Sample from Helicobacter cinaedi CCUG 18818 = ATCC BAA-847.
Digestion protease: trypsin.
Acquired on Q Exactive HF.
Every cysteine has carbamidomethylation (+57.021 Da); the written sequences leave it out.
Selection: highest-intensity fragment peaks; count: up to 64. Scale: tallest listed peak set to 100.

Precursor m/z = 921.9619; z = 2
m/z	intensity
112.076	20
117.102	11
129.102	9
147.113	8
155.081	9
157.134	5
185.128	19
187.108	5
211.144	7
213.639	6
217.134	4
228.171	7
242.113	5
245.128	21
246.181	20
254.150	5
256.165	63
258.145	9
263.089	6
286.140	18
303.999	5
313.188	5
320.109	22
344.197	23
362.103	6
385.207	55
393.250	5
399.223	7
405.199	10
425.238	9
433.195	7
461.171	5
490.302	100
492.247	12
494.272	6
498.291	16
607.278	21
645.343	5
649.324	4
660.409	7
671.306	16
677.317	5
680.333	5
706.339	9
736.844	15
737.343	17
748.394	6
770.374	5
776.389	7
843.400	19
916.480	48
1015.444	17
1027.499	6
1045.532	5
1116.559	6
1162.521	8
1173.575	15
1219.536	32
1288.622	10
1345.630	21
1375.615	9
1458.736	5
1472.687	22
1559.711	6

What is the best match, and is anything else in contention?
{"IAVSPGVGFGDYGEGYVR": "highly likely"}

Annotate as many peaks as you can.
mz,ion
157.134,a2
185.128,b2
494.272,y4
680.333,y6
736.844,y14++
737.343,y14++ M+1
843.400,y7
1015.444,y9
1162.521,y10
1219.536,y11
1472.687,y14
1559.711,y15

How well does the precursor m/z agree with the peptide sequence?
The calculated m/z comes out at 921.9547, for an error of +7.8 ppm.

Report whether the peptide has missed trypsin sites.
No missed sites.

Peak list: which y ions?
y4, y6, y7, y9, y10, y11, y14 and y15.